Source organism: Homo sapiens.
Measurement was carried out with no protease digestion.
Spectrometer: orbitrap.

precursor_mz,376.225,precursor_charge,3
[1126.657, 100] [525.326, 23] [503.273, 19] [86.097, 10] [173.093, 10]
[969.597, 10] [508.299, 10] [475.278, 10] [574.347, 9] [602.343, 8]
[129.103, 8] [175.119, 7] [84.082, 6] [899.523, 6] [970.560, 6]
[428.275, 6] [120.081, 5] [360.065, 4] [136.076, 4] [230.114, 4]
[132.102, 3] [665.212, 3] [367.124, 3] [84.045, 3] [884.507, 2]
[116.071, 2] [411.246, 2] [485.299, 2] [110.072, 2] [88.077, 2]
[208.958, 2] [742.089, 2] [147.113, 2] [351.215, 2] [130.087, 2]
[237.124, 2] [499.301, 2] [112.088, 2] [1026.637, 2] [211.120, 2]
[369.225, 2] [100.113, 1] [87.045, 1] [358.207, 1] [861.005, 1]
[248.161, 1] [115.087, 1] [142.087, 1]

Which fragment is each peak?
84.045: Q-NH3 immonium, 112.088: R-NH3 immonium, 116.071: y1, 120.081: F immonium, 211.120: b2-NH3, 411.246: y3-NH3, 428.275: y3, 475.278: a4, 503.273: b4, 508.299: y4-NH3, 525.326: y4, 574.347: a5, 602.343: b5, 899.523: y7, 970.560: y8, 1126.657: p

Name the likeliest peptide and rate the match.
RAFQVPRRP
Reliability: 0.99